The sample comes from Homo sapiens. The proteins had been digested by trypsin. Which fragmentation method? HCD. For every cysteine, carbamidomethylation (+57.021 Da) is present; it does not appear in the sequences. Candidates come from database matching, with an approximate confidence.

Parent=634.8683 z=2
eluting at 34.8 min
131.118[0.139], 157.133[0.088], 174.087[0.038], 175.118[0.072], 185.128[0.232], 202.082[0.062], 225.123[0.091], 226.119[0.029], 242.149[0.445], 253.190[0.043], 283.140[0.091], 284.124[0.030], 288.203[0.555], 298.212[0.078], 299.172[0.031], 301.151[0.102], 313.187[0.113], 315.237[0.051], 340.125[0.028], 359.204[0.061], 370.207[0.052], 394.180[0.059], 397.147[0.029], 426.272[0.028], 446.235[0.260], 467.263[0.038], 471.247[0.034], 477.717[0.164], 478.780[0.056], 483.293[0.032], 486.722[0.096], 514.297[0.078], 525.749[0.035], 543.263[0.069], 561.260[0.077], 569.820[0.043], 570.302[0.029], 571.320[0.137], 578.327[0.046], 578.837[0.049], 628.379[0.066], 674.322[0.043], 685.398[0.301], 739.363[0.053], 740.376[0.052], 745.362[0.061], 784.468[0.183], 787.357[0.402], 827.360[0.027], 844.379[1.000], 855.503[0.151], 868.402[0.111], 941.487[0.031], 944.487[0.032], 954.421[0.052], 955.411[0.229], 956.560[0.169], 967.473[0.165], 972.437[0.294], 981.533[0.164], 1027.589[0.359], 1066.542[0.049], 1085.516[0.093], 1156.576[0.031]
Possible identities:
1. LQATAVGPKDLR | near certain
Elemental formula: C55H97N17O17 | Precursor mass error: -2.2 ppm | Intensity explained: 39% | Taxon: Homo sapiens | Precursor neutral mass: 1267.722 Da
Peak labels:
131.118[0.139] = ?, 157.133[0.088] = ?, 174.087[0.038] = ?, 175.118[0.072] = y1, 185.128[0.232] = ?, 202.082[0.062] = ?, 225.123[0.091] = b2-NH3, 226.119[0.029] = ?, 242.149[0.445] = b2, 253.190[0.043] = ?, 283.140[0.091] = internal QAT-H2O, 284.124[0.030] = ?, 288.203[0.555] = y2, 298.212[0.078] = ?, 299.172[0.031] = ?, 301.151[0.102] = internal QAT, 313.187[0.113] = b3, 315.237[0.051] = ?, 340.125[0.028] = ?, 359.204[0.061] = ?, 370.207[0.052] = ?, 394.180[0.059] = ?, 397.147[0.029] = ?, 426.272[0.028] = ?, 446.235[0.260] = ?, 467.263[0.038] = b5-H2O, 471.247[0.034] = ?, 477.717[0.164] = ?, 478.780[0.056] = y9++, 483.293[0.032] = ?, 486.722[0.096] = ?, 514.297[0.078] = y10++, 525.749[0.035] = ?, 543.263[0.069] = ?, 561.260[0.077] = ?, 569.820[0.043] = ?, 570.302[0.029] = ?, 571.320[0.137] = ?, 578.327[0.046] = y11++, 578.837[0.049] = ?, 628.379[0.066] = y5, 674.322[0.043] = ?, 685.398[0.301] = y6, 739.363[0.053] = ?, 740.376[0.052] = ?, 745.362[0.061] = ?, 784.468[0.183] = y7, 787.357[0.402] = ?, 827.360[0.027] = ?, 844.379[1.000] = ?, 855.503[0.151] = y8, 868.402[0.111] = ?, 941.487[0.031] = ?, 944.487[0.032] = ?, 954.421[0.052] = ?, 955.411[0.229] = ?, 956.560[0.169] = y9, 967.473[0.165] = ?, 972.437[0.294] = ?, 981.533[0.164] = b10, 1027.589[0.359] = y10, 1066.542[0.049] = ?, 1085.516[0.093] = ?, 1156.576[0.031] = ?